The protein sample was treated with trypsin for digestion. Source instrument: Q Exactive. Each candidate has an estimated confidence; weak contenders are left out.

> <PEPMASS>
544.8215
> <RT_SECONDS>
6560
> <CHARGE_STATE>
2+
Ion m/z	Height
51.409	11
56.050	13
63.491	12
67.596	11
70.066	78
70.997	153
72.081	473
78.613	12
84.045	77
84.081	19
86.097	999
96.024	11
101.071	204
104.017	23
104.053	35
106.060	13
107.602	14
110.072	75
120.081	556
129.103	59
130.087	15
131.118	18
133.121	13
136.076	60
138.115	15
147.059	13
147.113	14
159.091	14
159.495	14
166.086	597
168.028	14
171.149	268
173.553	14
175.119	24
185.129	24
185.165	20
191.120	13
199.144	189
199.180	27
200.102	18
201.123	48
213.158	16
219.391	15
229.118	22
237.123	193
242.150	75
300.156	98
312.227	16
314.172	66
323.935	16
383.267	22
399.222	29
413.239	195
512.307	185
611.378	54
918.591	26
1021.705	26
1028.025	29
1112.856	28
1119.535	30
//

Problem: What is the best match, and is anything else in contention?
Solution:
#1 VVLAEVIQAF, probability 99%

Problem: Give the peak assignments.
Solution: 166.086 (y1), 237.123 (y2), 199.144 (b2), 312.227 (b3), 383.267 (b4), 512.307 (b5), 611.378 (b6), 171.149 (a2), 185.129 (int LA), 185.165 (int VL-CO), 200.102 (int QA), 201.123 (int EV-CO), 213.158 (int VL), 229.118 (int EV), 242.150 (int IQ), 300.156 (int AEV), 314.172 (int LAE), 413.239 (int VLAE), 72.081 (V immonium), 84.045 (E-H2O immonium), 86.097 (L/I immonium), 101.071 (Q immonium), 120.081 (F immonium)

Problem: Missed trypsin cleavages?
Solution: Missed cleavages: none.